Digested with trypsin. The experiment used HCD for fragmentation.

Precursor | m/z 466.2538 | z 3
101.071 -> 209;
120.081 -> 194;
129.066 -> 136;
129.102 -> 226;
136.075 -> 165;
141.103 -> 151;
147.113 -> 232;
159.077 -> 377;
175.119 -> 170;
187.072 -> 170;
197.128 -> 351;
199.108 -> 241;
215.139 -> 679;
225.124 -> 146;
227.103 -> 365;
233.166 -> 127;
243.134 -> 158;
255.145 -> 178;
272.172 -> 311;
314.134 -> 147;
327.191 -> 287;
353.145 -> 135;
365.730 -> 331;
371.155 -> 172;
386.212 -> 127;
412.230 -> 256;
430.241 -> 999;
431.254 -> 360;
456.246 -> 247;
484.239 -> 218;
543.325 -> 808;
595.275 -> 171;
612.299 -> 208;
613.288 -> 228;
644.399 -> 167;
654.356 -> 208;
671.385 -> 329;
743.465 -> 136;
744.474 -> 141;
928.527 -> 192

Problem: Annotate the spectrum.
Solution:
430.241  y4+
543.325  y5+
215.139  a2+
159.077  int GT
227.103  int PE
671.385  y6+
272.172  y2+
327.191  y6-H2O++
412.230  y4-H2O+
456.246  y9-NH3++
199.108  int TP
613.288  b6+
484.239  int PESGI
101.071  Q immonium
612.299  int PESGIQ
654.356  y6-NH3+
928.527  y9+
255.145  y2-NH3+
371.155  int PESG
595.275  b6-H2O+
175.119  y1+
243.134  b2+
314.134  int PES
225.124  b2-H2O+

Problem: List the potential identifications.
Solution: ELPESGIQLGTPR
Match probability: 99%
Next best: none

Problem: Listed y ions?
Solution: y1, y2, y4, y5, y6 and y9.

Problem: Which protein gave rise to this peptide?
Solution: Translation initiation factor eIF2B subunit delta (EIF2B4, Q9UI10), residues 76 to 88.

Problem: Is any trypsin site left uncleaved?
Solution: Missed sites: 0.